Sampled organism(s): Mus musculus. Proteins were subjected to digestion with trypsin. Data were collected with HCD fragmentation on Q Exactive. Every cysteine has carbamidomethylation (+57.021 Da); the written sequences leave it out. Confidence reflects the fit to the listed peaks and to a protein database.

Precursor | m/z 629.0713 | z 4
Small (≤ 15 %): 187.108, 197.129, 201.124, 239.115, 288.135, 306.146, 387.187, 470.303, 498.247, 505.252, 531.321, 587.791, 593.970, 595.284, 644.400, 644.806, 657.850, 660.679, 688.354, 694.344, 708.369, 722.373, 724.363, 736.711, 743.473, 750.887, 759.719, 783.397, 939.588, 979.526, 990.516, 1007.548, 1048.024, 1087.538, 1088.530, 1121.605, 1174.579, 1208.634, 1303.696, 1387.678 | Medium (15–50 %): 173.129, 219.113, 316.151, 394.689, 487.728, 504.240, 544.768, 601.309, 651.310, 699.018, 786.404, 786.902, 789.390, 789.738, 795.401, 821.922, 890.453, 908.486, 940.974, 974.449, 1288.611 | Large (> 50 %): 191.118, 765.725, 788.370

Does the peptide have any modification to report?
No, there is none to report.

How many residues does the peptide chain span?
The peptide has 23 residues.

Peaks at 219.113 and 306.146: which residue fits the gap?
The residue mass of serine (S) is 87.032, which matches the gap of 87.033.

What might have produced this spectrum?
FASLDVTHAALVNSLWHFGGNEK (prob. 99%)

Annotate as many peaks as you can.
191.118: a2+, 765.725: y21+++, 788.370: y7+, 651.310: y6+, 219.113: b2+, 974.449: y8+, 173.129: internal SL-CO, 316.151: internal SLD, 504.240: y5+, 821.922: y15++, 699.018: y19+++, 394.689: y7++, 890.453: y16++, 786.902: y14++ isotope, 940.974: y17++, 786.404: y14++, 1288.611: y11+, 487.728: y8++, 593.970: y16+++, 736.711: y20+++, 201.124: internal SL, 1048.024: y19++, 694.344: y12++, 306.146: b3+, 750.887: y13++, 644.806: y11++, 660.679: y18+++, 288.135: b3-H2O+, 1087.538: y9+, 239.115: internal TH, 990.516: y18++, 587.791: y10++, 1387.678: y12+, 498.247: b10-H2O++, 387.187: internal ASLD

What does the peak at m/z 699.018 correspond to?
Assignment for m/z 699.018: y19+++, i.e. the last 19 residues (DVTHAALVNSLWHFGGNEK), charge 3+.

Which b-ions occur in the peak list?
b2 and b3.